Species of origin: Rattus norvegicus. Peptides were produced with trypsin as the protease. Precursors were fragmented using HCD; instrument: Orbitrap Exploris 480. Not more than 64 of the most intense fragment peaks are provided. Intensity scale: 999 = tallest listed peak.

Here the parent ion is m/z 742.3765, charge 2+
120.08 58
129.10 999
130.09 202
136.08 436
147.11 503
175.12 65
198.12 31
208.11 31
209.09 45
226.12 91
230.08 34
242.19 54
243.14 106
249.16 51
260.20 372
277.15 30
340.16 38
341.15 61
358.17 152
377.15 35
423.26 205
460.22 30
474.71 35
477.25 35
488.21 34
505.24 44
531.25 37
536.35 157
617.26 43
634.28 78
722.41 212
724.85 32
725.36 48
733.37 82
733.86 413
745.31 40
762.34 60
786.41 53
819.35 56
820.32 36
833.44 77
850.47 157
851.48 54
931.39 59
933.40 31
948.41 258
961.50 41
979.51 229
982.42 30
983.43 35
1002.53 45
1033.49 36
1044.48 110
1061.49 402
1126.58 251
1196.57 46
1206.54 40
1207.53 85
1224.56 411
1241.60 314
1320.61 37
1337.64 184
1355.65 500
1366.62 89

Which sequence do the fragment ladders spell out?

Precursor at m/z 742.3765 and 2+, hence neutral mass 1482.738 Da.

y series from the C-terminal end, starting value H2O + H+ (19.018):
y1 147.11: +128.09 = K
y2 260.20: +113.09 = L/I
y3 423.26: +163.06 = Y
y4 536.35: +113.09 = L/I
y? 722.41: +186.06 = a gap that could be W, or A + D, or E + G
y? 850.47: +128.06 = Q
y? 979.51: +129.04 = E
y? 1126.58: +147.07 = F
y? 1241.60: +115.02 = D
y? 1355.65: +114.05 = N
From the final y ion to the whole peptide (MH+): 128.10 = K

b ions: N-terminus first, starting mass one proton (1.007):
b2 243.14: +242.13 = a gap that could be E + L/I, or K + N
b3 358.17: +115.03 = D
b4 505.24: +147.07 = F
b5 634.28: +129.04 = E
b6 762.34: +128.06 = Q
b? 948.41: +186.07 = a gap that could be W, or A + D, or E + G
b? 1061.49: +113.08 = L/I
b? 1224.56: +163.07 = Y
b? 1337.64: +113.08 = L/I
MH+ minus water minus the last b ion: 128.10 = K

Partial sequence: KNDFEQ<186.07>LYLK. Leu and Ile weigh the same, so both are written L.

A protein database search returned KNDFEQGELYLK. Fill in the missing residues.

The gap of 186.07 is GE, calculated 186.064.
The whole peptide comes to 1482.735 Da, against 1482.738 measured.

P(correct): 99%
Fragment matches:
  129.10 y1-H2O
  147.11 y1
  1355.65 y11
  136.08 immonium Y
  733.86 precursor-NH3^2+
  1224.56 b10
  1061.49 b9
  260.20 y2
  1241.60 y10
  948.41 b8
  1126.58 y9
  979.51 y8
  722.41 y6
  423.26 y3
  130.09 y1-NH3
  1337.64 b11
  536.35 y4
  850.47 y7
  358.17 b3
  243.14 b2
  226.12 b2-NH3
  1207.53 b10-NH3
  733.37 precursor-H2O^2+
  634.28 b5
  833.44 y7-NH3
  341.15 b3-NH3
  762.34 b6
  931.39 b8-NH3
  120.08 immonium F
  242.19 y2-H2O
  249.16 internal LY-CO
  505.24 b4
  617.26 b5-NH3
  961.50 y8-H2O
  745.31 b6-NH3
  1206.54 b10-H2O
  340.16 b3-H2O
  531.25 b9^2+
  1320.61 b11-NH3
  1033.49 a9
  377.15 internal NDF
  474.71 b8^2+
  477.25 a4
  230.08 internal ND
  488.21 b4-NH3
  277.15 internal LY